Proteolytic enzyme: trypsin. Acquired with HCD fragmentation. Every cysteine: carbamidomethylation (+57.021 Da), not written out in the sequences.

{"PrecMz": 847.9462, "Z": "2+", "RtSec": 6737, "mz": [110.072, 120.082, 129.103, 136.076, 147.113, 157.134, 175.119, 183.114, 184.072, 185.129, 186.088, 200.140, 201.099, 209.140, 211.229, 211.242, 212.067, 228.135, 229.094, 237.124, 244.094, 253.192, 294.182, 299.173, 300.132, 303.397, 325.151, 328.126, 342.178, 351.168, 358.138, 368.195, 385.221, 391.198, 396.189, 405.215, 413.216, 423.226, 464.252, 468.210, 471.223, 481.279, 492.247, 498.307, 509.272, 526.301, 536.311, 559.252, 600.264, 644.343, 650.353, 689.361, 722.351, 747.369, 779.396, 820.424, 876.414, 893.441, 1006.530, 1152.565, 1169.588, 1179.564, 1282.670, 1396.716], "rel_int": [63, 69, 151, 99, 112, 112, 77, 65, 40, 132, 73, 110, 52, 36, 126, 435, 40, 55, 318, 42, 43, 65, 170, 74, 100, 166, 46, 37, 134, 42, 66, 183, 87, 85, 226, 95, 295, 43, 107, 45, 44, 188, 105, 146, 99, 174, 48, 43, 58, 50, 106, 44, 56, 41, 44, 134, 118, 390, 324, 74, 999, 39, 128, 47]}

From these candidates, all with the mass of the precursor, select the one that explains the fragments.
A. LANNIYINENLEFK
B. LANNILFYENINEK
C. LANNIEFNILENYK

Choice A (LANNIYINENLEFK).

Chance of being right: 99%
Explained peaks:
mz,ion
120.08,immonium F
129.10,y1-18
136.08,immonium Y
147.11,y1
157.13,a2
185.13,b2
186.09,internal AN
200.14,internal NI-28
201.10,internal NN-28
228.14,internal NI
229.09,internal NN
244.09,internal NE
294.18,y2
299.17,b3
300.13,internal ANN
342.18,internal NNI
358.14,internal NEN
385.22,a4
391.20,internal NIY
396.19,b4-17
405.22,y3-18
413.22,b4
423.23,y3
471.22,internal INEN
498.31,a5
509.27,b5-17
526.30,b5
536.31,y4
650.35,y5
689.36,b6
747.37,y12-17^2
779.40,y6
876.41,y7-17
893.44,y7
1006.53,y8
1152.57,y9-17
1169.59,y9
1282.67,y10
1396.72,y11